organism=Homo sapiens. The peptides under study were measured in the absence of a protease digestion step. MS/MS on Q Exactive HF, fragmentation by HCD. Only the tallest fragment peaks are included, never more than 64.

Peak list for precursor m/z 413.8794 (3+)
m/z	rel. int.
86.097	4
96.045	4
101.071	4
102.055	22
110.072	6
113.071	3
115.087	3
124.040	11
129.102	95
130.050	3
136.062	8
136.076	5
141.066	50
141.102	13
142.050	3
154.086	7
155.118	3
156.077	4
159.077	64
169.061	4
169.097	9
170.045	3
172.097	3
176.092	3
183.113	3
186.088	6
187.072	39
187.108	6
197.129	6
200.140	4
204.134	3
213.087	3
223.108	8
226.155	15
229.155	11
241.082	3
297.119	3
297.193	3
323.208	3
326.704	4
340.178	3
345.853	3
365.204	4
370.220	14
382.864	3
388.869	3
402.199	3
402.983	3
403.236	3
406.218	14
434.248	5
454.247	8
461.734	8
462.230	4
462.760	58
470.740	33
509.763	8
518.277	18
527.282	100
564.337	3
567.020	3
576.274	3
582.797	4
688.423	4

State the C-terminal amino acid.
Leucine or isoleucine, written L/I.

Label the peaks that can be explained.
86.097: imm(L/I) | 101.071: imm(Q) | 102.055: imm(E) | 110.072: imm(H) | 159.077: a2 | 169.061: b2-H2O | 186.088: internal-GQ | 187.072: b2 | 326.704: y5++ | 365.204: internal-AHR | 370.220: y6++ | 434.248: y7++ | 454.247: y8-NH3++ | 462.760: y8++ | 518.277: y9-H2O++ | 527.282: y9++ | 564.337: y4-NH3 | 582.797: y10-H2O++

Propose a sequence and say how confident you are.
- GEEGQSAHRRL | firm, 99%

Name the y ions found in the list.
y5, y6, y7, y8 and y9.

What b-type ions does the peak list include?
b2.

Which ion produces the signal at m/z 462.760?
m/z 462.760 is assigned as y8++, that is, the last 8 residues (GQSAHRRL), charge 2+.

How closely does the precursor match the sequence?
The expected m/z is 413.8778, making the error +3.8 ppm.